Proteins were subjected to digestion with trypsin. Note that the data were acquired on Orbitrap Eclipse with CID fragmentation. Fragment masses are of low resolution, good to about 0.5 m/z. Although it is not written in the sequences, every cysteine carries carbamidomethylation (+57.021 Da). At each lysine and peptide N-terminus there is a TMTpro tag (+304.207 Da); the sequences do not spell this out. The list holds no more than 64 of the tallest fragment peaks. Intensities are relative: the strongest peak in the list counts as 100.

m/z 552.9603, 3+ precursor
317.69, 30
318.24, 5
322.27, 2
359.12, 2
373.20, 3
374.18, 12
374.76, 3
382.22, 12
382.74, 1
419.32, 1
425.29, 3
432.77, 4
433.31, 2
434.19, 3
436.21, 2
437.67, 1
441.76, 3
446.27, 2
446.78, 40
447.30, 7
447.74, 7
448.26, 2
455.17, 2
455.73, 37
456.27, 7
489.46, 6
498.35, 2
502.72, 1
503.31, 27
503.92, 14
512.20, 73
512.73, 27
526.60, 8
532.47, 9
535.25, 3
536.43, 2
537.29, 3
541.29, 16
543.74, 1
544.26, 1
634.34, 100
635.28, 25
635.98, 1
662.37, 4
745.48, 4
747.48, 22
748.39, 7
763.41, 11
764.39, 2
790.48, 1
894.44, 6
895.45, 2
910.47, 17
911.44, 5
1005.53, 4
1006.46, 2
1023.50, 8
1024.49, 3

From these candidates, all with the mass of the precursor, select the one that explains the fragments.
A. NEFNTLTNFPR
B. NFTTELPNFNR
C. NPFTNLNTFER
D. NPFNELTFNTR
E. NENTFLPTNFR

It's E: NENTFLPTNFR. Matched b and y fragment ions: 7 for A, 2 for B, 3 for C, 2 for D and 15 for E.

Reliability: almost certain
Fragment annotation:
634.34 y_5 or a_3
512.20 b_6(2+)
446.78 b_5-H2O(2+)
455.73 b_5(2+)
317.69 y_5(2+)
503.31 b_6-H2O(2+)
747.48 y_6
910.47 b_5
382.22 b_4(2+)
374.18 y_6(2+)
763.41 b_4
1023.50 b_6
748.39 y_6 iso1
894.44 y_7
911.44 b_5 iso1
745.48 b_4-H2O
1005.53 b_6-H2O
662.37 b_3
1024.49 b_6 iso1
537.29 y_4
1006.46 b_6-H2O iso1
764.39 b_4 iso1
895.45 y_7 iso1